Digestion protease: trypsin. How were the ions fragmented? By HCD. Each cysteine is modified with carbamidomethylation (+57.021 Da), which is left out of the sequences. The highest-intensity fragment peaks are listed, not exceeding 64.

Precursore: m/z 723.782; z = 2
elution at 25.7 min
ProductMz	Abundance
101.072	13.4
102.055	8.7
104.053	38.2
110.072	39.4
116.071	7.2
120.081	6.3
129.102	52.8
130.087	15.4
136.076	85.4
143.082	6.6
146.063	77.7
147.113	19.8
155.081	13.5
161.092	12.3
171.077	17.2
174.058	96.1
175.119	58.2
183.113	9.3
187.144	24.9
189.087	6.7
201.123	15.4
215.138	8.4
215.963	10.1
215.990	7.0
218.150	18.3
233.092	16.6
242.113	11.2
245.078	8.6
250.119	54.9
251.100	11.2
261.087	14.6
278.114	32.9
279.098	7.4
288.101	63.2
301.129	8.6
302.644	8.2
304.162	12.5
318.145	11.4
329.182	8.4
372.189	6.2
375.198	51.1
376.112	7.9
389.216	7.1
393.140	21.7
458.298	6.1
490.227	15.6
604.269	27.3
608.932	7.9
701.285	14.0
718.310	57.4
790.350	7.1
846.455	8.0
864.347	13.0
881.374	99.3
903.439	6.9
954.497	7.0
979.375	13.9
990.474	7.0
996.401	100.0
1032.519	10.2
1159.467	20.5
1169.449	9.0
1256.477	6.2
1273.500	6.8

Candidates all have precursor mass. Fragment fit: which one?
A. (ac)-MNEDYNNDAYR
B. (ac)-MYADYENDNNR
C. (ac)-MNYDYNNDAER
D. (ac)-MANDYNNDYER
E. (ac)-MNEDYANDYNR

The answer is C, (ac)-MNYDYNNDAER.

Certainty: 99%
Fragment assignments:
mz,ion
102.055,imm E
104.053,imm M
136.076,imm Y
146.063,a1
174.058,b1
175.119,y1
250.119,internal NY-CO
251.100,internal YD-CO
278.114,internal NY
279.098,internal YD
288.101,b2
304.162,y2
375.198,y3
393.140,internal NYD
490.227,y4
604.269,y5
701.285,y6-NH3
718.310,y6
864.347,y7-NH3
881.374,y7
979.375,y8-NH3
996.401,y8
1159.467,y9
1256.477,y10-NH3
1273.500,y10